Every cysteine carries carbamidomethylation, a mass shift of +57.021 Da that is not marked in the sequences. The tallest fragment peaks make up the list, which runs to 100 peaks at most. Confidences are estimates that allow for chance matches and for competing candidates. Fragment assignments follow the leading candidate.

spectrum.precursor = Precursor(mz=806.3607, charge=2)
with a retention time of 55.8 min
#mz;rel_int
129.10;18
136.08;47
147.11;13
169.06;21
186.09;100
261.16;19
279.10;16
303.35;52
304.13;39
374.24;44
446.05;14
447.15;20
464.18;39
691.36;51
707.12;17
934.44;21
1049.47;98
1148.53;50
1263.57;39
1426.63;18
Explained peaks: 147.11 y1, 934.44 y8, 1049.47 y9, 1148.53 y10, 1263.57 y11, 1426.63 y12, 186.09 b2, 464.18 b4, 129.10 y1-H2O, 169.06 b2-NH3, 447.15 b4-NH3, 279.10 internal-YD, 136.08 Imm-Y
Possible peptides:
  ANYDVDNQTSELDK | fairly confident
Mods: none
Chemical formula: C66H102N18O29
Precursor error: +0.5 ppm
Share of listed intensity explained: 68%
Bonds covered: 6 of 13
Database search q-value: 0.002
Precursor neutral mass: 1610.707 Da

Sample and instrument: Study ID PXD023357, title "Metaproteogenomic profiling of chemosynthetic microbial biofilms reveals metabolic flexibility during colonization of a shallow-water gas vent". The protease here was trypsin.